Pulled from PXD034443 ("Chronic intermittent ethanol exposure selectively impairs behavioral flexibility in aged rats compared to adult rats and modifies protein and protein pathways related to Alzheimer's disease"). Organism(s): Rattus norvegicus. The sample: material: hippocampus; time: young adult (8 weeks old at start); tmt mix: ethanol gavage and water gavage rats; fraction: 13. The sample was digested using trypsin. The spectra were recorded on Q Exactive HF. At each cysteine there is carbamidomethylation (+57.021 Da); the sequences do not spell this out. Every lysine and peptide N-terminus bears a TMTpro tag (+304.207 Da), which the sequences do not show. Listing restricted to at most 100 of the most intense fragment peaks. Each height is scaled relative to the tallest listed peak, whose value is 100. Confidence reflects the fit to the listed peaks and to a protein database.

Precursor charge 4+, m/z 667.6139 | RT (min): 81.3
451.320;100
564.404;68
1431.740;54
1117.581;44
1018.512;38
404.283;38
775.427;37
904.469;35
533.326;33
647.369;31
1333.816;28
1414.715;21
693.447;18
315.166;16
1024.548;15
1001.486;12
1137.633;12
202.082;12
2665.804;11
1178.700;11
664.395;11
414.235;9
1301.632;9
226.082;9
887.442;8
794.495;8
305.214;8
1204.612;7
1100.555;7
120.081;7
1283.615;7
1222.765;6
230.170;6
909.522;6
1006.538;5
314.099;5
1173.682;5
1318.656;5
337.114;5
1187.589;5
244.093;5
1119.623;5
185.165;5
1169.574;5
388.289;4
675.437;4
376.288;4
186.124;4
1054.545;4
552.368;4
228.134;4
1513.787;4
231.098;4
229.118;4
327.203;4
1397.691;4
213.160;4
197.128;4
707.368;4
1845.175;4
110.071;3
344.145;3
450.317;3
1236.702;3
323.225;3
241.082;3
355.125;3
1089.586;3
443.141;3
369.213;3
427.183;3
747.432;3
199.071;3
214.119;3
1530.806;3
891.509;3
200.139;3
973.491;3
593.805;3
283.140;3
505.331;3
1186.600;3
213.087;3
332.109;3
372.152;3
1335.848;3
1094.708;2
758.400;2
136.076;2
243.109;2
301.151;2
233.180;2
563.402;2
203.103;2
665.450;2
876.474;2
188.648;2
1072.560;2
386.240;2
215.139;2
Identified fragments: y1 at 451.320; y2 at 564.404; b10 at 1431.740; b7 at 1117.581; b6 at 1018.512; b1 at 404.283; b4 at 775.427; b5 at 904.469; b2 at 533.326; b3 at 647.369; b10-NH3 at 1414.715; y3 at 693.447; internal SNL at 315.166; y6 at 1024.548; b6-NH3 at 1001.486; y7 at 1137.633; internal SN at 202.082; internal VSNL at 414.235; b9-NH3 at 1301.632; internal EN-H2O at 226.082; b5-NH3 at 887.442; y4 at 794.495; intact tag at 305.214; b8 at 1204.612; b7-NH3 at 1100.555; y5 at 909.522; y6-H2O at 1006.538; internal DDT-H2O at 314.099; b9 at 1318.656; b8-NH3 at 1187.589; internal EN at 244.093; y7-H2O at 1119.623; internal LV-CO at 185.165; y3-H2O at 675.437; a1 at 376.288; internal NV-CO at 186.124; internal NL at 228.134; b11-NH3 at 1513.787; internal TE at 231.098; internal ID at 229.118; internal NLV at 327.203; internal LV at 213.160; internal IDD at 344.145; y8 at 1236.702; a7 at 1089.586; a4 at 747.432; internal NV at 214.119; b11 at 1530.806; y5-H2O at 891.509; internal NL-CO at 200.139; internal NVS-H2O at 283.140; a2 at 505.331; b8-H2O at 1186.600; internal TE-H2O at 213.087; internal DDT at 332.109; internal ENQ at 372.152; b4-NH3 at 758.400; internal NQ at 243.109; internal NVS at 301.151; internal TE-CO at 203.103; a5 at 876.474
Potential peptides:
1) VENQENVSNLVIDDTELK (0.99)
Modifications: only the fixed ones
Elemental formula: C102[13C]14H193N25[15N]4O41
Monoisotopic mass: 2666.4260 Da
Intensity explained: 81%
Protein: Adenylyl cyclase-associated protein 1 (Cap1, Q08163)
Location: 330-347
Observed mass: 2666.426 Da